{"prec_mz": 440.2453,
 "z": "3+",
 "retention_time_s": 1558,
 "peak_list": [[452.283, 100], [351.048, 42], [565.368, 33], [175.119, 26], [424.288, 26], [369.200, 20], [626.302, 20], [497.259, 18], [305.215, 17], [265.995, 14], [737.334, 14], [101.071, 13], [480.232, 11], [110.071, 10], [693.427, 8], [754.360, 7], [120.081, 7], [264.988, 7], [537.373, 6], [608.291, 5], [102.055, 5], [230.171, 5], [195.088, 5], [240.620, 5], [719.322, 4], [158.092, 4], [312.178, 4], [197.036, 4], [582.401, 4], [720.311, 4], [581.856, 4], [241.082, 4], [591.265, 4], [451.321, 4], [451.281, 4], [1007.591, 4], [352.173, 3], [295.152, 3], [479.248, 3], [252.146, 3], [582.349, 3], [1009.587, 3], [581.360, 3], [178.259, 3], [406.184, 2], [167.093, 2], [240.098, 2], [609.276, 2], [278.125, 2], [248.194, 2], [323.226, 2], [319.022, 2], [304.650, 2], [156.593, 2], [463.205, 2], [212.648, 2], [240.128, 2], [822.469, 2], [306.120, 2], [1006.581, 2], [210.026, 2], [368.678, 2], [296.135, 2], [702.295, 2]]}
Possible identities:
* (+304.21)-FLQEQGHR [99%]
Mods: a TMTpro tag on the N-terminus; Elemental formula: C52[13C]7H92N16[15N]2O16; Theoretical neutral mass: 1317.7114 Da; Intensity explained: 72%; Bond coverage: 7 of 7; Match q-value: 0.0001; Source protein: Complement component C8 gamma chain (C8g, Q8VCG4); Residues: 62-69
Assigned peaks: 101.071 imm(Q) | 102.055 imm(E) | 110.071 imm(H) | 120.081 imm(F) | 156.593 y2++ | 158.092 y1-NH3 | 167.093 internal GH-CO | 175.119 y1 | 195.088 internal GH | 240.620 y4-NH3++ | 295.152 y2-NH3 | 304.650 y5-H2O++ | 305.215 intact tag | 312.178 y2 | 352.173 y3-NH3 | 368.678 y6-H2O++ | 369.200 y3 | 424.288 a1 | 452.283 b1 | 479.248 y4-H2O | 480.232 y4-NH3 | 497.259 y4 | 537.373 a2 | 565.368 b2 | 608.291 y5-H2O | 609.276 y5-NH3 | 626.302 y5 | 693.427 b3 | 737.334 y6-NH3 | 754.360 y6 | 822.469 b4

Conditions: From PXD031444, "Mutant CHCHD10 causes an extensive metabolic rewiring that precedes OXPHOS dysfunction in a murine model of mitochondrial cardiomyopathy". The sample was prepared from Mus musculus. Sample details: material: heart. Protease for the digest: trypsin. Instrument: Orbitrap Fusion Lumos (fragmentation by HCD).